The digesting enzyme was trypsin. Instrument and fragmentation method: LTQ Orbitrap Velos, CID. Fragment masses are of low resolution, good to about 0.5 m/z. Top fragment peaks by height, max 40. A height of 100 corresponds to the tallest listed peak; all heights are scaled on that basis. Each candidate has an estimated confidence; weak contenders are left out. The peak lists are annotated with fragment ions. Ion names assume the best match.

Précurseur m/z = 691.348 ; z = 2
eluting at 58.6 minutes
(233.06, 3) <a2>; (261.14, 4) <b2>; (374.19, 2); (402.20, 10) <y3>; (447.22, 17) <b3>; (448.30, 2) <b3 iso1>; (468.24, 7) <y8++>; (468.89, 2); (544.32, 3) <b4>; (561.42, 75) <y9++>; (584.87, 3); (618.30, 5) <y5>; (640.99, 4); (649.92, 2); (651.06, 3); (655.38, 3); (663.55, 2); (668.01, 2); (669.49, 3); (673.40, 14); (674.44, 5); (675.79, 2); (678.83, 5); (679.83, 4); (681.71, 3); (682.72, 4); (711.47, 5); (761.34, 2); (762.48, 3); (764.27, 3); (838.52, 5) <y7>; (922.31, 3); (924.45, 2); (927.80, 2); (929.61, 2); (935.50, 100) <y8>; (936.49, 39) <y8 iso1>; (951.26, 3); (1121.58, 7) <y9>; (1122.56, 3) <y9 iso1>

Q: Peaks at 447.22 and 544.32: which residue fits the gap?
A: Taking the difference yields 97.10, in agreement with proline (P), residue mass 97.05.

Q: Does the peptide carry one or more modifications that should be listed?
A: No.

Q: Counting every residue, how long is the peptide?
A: 11 residues long.

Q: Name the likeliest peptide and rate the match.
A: FLWPGYSENLR, 0.99

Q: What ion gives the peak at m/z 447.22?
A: The peak at m/z 447.22 comes from b3, that is, the first 3 residues (FLW), charge 1+.